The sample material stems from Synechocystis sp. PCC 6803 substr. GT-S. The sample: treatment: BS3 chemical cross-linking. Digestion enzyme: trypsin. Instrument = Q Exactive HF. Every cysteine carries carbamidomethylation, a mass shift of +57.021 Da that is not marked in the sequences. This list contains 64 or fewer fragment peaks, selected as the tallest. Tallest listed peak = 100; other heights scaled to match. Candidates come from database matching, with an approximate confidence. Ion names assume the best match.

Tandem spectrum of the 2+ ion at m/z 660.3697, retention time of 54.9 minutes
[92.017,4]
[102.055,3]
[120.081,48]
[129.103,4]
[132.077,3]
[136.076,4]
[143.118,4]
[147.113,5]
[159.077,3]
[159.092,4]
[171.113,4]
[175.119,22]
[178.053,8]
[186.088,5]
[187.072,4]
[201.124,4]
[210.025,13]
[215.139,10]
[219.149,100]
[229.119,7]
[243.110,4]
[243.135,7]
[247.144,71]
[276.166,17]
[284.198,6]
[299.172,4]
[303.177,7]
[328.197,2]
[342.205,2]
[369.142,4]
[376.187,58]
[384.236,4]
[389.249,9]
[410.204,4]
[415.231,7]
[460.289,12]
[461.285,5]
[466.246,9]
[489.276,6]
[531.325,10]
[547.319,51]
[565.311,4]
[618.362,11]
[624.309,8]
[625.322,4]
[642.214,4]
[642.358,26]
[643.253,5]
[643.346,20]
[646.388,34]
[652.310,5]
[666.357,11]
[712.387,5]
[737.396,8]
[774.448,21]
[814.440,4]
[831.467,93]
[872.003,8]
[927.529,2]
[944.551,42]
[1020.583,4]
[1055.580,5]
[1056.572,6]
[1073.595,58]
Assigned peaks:
mz,ion
276.166,y2 +RT
389.249,y3 +I
460.289,y4 +A
547.319,y5 +S
646.388,y6 +V
774.448,y7 +Q
831.467,y8 +G
944.551,y9 +L
1073.595,y10 +E
247.144,b2 +FV
376.187,b3 +E
102.055,y1-H2O
814.440,y8-NH3
927.529,y9-NH3
1055.580,y10-H2O
1056.572,y10-NH3
219.149,a2
143.118,int. LG-CO
159.077,int. SA
171.113,int. LG
186.088,int. GQ
201.124,int. VE-CO
215.139,int. EL-CO
229.119,int. VE
243.135,int. EL
299.172,int. LGQ
342.205,int. VEL
120.081,imm F
Assignment: FVELGQVSAIRT, probability 99%
Formula: C59H98N16O18
Calculated monoisotopic mass: 1318.7245 Da
Error: +0.3 ppm
Bonds covered: 9 of 11
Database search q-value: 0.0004
Precursor neutral mass: 1318.725 Da
Specificity: one end was not made by the enzyme